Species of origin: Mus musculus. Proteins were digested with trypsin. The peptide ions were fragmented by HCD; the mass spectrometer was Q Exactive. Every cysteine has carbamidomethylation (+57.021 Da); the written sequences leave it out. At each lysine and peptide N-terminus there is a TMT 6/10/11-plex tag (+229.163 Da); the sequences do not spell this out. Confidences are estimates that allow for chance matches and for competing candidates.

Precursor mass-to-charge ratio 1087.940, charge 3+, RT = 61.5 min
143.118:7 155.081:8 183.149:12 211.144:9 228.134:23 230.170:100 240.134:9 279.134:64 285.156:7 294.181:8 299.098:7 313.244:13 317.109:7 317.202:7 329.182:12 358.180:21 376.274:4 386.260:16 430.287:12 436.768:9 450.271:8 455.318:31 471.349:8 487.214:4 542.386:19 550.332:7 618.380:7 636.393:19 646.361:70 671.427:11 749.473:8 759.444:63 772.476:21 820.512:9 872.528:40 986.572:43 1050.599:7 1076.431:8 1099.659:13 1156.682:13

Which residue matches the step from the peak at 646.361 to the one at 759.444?
They sit 113.083 apart, and that matches leucine or isoleucine (L/I) (residue mass 113.084).

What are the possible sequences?
SITDIINIGIGGSDLGPLM(ox)VTEALKPY
Match probability: 0.85
Not ruled out: SITDIINIGIGGSDLGP(ox)LMVTEALKPY (0.10)
Too few site-determining ions to place the modification firmly.

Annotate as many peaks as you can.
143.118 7 n/a
155.081 8 internal GP
183.149 12 internal PL-CO
211.144 9 internal PL
228.134 23 internal IN
230.170 100 cleaved tag
240.134 9 n/a
279.134 64 y2
285.156 7 internal NIG
294.181 8 n/a
299.098 7 n/a
313.244 13 n/a
317.109 7 internal GGSD
317.202 7 b1
329.182 12 n/a
358.180 21 internal PLM(ox)
376.274 4 n/a
386.260 16 n/a
430.287 12 b2
436.768 9 n/a
450.271 8 n/a
455.318 31 internal KP
471.349 8 internal LK
487.214 4 n/a
542.386 19 internal ALK
550.332 7 n/a
618.380 7 y3-H2O
636.393 19 y3
646.361 70 b4
671.427 11 internal EALK
749.473 8 y4
759.444 63 b5
772.476 21 n/a
820.512 9 y5
872.528 40 b6
986.572 43 b7
1050.599 7 y7
1076.431 8 n/a
1099.659 13 b8
1156.682 13 b9

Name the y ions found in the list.
y2, y3, y4, y5 and y7.

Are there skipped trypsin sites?
The peptide contains none.